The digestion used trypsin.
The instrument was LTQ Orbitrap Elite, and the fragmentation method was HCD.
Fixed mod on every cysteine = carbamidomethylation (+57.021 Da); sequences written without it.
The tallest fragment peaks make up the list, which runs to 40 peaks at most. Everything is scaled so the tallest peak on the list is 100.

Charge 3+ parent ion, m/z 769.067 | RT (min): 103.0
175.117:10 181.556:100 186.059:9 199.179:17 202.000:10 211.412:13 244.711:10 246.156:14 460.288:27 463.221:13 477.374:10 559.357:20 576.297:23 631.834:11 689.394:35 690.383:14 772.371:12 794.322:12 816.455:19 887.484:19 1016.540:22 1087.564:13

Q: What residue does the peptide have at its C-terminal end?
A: Arginine, written R.

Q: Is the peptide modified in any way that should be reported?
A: None to report.

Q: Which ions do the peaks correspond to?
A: 175.117 is y1, 246.156 is y2, 460.288 is y4, 559.357 is y5, 816.455 is y7, 887.484 is y8, 1016.540 is y9, 1087.564 is y10, 576.297 is b5, 689.394 is b6, 199.179 is a2, 463.221 is internal-IDAY

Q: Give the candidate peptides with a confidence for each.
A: LIDAYIIQCQAEAQEVTIAR
Confidence in the match: high, 99%

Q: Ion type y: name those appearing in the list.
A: y1, y2, y4, y5, y7, y8, y9 and y10.

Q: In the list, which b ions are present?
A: b5 and b6.

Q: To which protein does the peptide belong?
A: BRO1 domain-containing protein BROX (Brox, Q8K2Q7), residues 179 to 198.